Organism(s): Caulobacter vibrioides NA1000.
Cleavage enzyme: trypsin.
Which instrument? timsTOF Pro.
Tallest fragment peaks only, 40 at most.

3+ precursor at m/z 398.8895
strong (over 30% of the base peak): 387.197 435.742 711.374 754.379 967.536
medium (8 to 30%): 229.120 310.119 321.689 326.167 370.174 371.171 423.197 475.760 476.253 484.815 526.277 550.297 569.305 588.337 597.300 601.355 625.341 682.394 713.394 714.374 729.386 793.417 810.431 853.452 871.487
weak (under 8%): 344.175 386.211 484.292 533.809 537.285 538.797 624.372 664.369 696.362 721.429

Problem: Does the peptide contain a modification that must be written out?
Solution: None to report.

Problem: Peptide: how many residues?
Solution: Peptide length = 10 residues.

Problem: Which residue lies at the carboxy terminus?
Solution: R, arginine.

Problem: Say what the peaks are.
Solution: y3 +PDR 387.197 | y5++ +VR 321.689 | y6++ +E 386.211 | y7++ +V 435.742 | y8 +P 967.536 | y9++ +V 533.809 | y3-NH3 370.174 | y4-NH3 526.277 | y5-NH3 625.341 | y6-NH3 754.379 | y7-NH3 853.452 | y8-NH3++ 475.760 | int. VE 229.120 | int. VEVR 484.292

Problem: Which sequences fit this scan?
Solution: QVPVEVRPDR (confidence 99%)

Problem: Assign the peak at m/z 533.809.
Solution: That peak, m/z 533.809, is y9++: the last 9 residues (VPVEVRPDR), charge 2+.

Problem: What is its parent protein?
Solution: Small ribosomal subunit protein uS7 (rpsG, B8H415), residues 87 to 96.

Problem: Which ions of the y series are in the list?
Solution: y3, y5, y6, y7, y8 and y9.